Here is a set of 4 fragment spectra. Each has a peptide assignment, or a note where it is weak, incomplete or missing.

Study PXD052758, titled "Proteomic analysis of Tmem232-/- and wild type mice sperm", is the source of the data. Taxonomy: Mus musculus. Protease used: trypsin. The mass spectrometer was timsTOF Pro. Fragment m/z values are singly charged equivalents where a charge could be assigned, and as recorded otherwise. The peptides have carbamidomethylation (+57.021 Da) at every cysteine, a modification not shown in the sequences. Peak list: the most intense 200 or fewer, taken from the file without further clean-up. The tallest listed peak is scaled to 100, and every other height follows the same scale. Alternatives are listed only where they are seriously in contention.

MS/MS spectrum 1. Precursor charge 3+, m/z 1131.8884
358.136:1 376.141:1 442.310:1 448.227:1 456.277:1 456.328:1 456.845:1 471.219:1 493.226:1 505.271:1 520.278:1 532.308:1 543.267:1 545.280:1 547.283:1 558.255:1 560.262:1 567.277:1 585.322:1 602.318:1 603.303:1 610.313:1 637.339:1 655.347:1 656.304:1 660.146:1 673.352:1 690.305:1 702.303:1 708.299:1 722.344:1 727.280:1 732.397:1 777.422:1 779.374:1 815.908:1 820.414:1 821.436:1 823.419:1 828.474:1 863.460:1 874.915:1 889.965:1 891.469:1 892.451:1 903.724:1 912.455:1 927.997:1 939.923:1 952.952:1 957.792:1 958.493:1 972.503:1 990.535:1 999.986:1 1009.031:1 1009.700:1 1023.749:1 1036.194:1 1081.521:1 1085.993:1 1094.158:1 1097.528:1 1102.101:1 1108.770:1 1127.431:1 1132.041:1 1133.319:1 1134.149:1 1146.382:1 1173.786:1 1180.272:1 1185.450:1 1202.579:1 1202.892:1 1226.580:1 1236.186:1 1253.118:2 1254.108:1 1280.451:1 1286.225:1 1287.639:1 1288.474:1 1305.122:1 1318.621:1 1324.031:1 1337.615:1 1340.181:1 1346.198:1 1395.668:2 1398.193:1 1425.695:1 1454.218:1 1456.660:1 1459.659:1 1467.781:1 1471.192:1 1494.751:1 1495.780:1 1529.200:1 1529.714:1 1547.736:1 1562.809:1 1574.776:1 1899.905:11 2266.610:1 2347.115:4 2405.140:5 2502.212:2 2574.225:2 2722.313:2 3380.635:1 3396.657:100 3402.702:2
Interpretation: no confident match

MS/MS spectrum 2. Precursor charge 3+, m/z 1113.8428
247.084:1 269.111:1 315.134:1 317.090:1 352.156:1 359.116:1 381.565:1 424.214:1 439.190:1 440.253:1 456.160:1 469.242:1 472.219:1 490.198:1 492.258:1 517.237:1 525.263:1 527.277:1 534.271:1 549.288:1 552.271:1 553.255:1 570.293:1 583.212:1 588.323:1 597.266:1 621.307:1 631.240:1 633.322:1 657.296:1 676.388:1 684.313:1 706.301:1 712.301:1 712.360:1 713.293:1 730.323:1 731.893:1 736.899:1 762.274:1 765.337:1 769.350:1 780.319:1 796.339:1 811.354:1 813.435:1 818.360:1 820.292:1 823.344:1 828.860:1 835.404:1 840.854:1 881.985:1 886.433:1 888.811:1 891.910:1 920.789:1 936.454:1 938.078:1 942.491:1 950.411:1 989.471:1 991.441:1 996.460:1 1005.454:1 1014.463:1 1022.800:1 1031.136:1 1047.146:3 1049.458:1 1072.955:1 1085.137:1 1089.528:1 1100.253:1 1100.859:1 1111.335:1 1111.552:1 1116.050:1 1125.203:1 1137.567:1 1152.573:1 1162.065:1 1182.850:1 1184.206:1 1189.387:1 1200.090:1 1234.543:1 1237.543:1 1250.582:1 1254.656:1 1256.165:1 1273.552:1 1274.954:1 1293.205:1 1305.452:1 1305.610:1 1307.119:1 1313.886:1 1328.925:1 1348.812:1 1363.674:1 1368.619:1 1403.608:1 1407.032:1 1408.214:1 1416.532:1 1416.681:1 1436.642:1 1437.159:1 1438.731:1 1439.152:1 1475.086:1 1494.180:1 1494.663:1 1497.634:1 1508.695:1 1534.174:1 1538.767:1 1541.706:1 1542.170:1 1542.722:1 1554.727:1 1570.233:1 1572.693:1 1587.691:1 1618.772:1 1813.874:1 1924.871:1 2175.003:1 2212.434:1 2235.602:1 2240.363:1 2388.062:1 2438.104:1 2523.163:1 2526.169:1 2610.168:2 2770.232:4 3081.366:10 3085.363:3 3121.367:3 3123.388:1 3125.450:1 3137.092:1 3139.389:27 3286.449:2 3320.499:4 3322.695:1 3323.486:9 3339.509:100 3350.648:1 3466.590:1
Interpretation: SLGPNTCSSN(deam)GSSLYFIHGPNLYCYSSIDK
How sure: 35%
Also possible: SLGPNTCSSNGSSLYFIHGPNLYCYSSIDK as its M+1 isotope (15%); SLGPNTCSSNGSSLYFIHGPN(deam)LYCYSSIDK (5%); anything else (45%)
Peak identities, assuming the first:
3339.509	precursor
3139.389	y28
2770.232	y24
3121.367	y28-18
2610.168	y23
2523.163	y22
730.323	b7
549.288	y5
570.293	b6
553.255	b6-17
552.271	b6-18
713.293	b7-17
1813.874	y15
1234.543	b23(2+)
1305.610	y23(2+)
469.242	b5
712.301	b7-18
1541.706	y27(2+)
712.360	y6

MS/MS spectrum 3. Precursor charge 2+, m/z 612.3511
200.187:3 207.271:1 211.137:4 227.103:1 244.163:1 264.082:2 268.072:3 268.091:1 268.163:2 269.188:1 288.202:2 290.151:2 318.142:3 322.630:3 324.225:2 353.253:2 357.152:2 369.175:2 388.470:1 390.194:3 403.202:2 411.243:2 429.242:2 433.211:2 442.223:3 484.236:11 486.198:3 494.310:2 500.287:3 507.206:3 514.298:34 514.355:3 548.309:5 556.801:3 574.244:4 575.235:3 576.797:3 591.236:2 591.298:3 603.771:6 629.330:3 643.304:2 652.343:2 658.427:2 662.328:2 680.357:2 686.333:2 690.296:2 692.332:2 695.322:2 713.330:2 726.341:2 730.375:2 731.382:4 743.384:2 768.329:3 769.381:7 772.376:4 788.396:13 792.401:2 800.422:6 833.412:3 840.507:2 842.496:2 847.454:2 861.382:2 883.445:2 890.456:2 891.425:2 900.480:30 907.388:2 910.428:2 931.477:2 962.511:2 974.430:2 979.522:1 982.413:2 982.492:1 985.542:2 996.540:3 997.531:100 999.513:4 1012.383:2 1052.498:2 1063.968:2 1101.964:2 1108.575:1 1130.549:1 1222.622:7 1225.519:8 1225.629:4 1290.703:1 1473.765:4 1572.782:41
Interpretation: LLPLGTDPELR
How sure: 99%
Also possible: none close
Monoisotopic mass: 1222.6921 Da; Matched intensity: 42%; Cleavage: one end was not made by the enzyme
Peak identities:
997.531	y9
514.298	y4
900.480	y8
769.381	y7-18
442.223	y8-17(2+)
629.330	y5
730.375	y6
883.445	y8-17
324.225	b3
268.163	PLG internal
288.202	y2
979.522	y9-18
227.103	PE internal

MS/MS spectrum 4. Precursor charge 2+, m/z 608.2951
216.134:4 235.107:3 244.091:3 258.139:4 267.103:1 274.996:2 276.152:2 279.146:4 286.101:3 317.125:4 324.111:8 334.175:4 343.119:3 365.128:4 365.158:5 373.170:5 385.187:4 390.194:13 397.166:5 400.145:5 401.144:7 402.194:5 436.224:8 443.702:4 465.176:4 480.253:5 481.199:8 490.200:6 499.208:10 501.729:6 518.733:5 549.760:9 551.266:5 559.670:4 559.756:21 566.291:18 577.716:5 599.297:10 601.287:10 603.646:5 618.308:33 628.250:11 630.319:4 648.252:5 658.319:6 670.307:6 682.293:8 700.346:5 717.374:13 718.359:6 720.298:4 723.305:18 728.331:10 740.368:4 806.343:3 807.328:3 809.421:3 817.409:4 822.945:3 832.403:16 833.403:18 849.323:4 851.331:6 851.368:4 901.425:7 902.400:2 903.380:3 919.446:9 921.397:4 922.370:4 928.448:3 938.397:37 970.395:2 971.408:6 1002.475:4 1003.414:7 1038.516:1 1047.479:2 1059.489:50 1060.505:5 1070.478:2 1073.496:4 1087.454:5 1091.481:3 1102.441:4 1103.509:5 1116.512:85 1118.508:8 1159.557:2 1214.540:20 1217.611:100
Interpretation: VGGT(-h2o)SDVEVNEK
How sure: 85%
Also possible: anything else (15%)
Monoisotopic mass: 1214.5779 Da; Matched intensity: 37%; Source protein: 60 kDa heat shock protein, mitochondrial (Hspd1, P63038)
Peak identities:
1116.512	y11
1059.489	y10
618.308	y5
832.403	y7
390.194	y3
717.374	y6
601.287	y5-17
499.208	b6
599.297	precursor-18(2+)
549.760	y11-18(2+)
919.446	y8
481.199	b6-18
901.425	y8-18
501.729	y9(2+)
373.170	y3-17
700.346	y6-17
1002.475	y9
279.146	b4-18
258.139	y2-18
286.101	T(-h2o)SD internal
902.400	y8-17
276.152	y2